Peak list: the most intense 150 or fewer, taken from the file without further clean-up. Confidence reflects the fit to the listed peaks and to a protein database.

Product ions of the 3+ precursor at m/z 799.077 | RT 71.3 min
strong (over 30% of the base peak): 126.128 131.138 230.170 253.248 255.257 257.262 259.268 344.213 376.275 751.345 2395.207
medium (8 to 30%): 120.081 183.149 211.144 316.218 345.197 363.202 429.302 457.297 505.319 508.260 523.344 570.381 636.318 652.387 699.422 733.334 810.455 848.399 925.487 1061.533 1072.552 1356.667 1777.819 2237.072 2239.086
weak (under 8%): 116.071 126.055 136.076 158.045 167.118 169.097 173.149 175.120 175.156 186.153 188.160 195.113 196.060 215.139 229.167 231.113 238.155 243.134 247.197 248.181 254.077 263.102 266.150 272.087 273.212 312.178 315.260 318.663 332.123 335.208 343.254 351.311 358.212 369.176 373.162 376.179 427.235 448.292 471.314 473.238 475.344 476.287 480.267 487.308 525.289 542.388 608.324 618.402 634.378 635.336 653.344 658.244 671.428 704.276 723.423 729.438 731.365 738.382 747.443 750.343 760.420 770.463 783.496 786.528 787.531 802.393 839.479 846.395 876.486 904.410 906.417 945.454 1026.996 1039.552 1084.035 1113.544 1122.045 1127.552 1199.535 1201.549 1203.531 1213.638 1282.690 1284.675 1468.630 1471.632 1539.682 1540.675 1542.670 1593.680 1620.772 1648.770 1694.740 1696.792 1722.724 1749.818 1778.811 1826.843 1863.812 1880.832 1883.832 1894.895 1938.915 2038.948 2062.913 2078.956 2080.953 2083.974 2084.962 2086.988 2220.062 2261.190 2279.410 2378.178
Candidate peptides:
1) (tmt)-DYQDPPPAPLFDSAEFK(tmt) (confidence 99%)
Mods: a TMT 6/10/11-plex tag on the N-terminus and a TMT 6/10/11-plex tag on K17 | Molecular formula: C106[13C]8H165N21[15N]2O33 | Theoretical neutral mass: 2394.2149 Da | Intensity explained: 39% | Bonds covered: 14 of 16 | Protein match: Aquaporin PIP2-7 (PIP2-2, W0M6C5) | Position in protein: 18-34 | Order not shown by the fragments: P7-A8, P9-L10
Peak annotations:
y1 376.275
y2 523.344
y3 652.387
y4 723.423
y5 810.455
y6 925.487
y7 1072.552
y9 1282.690
b1 345.197
b2 508.260
b3 636.318
b4 751.345
b5 848.399
b6 945.454
b8 1113.544
y3-H2O 634.378
b4-H2O 733.334
a2 480.267
a3 608.324
p 2395.207
int(PPA) 266.150
int(PLF) 358.212
int(PPPA) 363.202
int(PLFD) 473.238
int(PPAPL) 476.287
immonium F 120.081
immonium Y 136.076
tag ion 230.170
reporter 126.128
reporter 131.138

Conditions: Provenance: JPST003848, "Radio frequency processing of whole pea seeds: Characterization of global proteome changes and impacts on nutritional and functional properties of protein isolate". The sample under study is from Lathyrus oleraceus subsp. oleraceus. Recorded for this sample: material: seed protein isolate. Digestion was done with trypsin. The instrument was Q Exactive.